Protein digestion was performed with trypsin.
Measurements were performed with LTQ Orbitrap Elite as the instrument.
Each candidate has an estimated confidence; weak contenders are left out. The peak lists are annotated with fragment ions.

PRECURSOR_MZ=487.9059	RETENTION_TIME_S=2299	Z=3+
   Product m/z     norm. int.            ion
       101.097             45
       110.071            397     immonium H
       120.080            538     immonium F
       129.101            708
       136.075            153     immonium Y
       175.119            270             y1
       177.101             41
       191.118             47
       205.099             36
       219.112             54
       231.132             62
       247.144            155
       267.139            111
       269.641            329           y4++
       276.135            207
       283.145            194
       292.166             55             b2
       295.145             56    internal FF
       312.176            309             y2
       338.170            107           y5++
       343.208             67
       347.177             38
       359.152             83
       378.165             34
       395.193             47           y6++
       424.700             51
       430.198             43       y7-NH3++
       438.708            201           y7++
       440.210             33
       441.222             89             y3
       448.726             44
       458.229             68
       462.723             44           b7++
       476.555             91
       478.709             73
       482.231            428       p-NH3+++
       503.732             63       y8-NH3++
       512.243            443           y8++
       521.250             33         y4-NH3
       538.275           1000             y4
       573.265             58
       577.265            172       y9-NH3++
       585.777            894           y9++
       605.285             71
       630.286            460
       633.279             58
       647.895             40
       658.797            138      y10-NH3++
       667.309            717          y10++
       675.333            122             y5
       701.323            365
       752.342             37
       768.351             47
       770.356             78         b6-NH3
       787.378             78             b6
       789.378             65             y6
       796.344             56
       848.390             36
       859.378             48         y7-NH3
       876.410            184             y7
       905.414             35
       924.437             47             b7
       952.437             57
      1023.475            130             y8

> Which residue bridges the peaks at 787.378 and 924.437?
The step is 137.059; histidine (H) has residue mass 137.059 and matches it.

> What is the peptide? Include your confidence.
KYFFSNHPEHR [99%]

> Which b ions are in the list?
b2, b6 and b7.

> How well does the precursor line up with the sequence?
The calculated m/z equals 487.9056; accordingly, the error equals +0.6 ppm.

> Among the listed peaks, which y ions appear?
y1, y2, y3, y4, y5, y6, y7, y8, y9 and y10.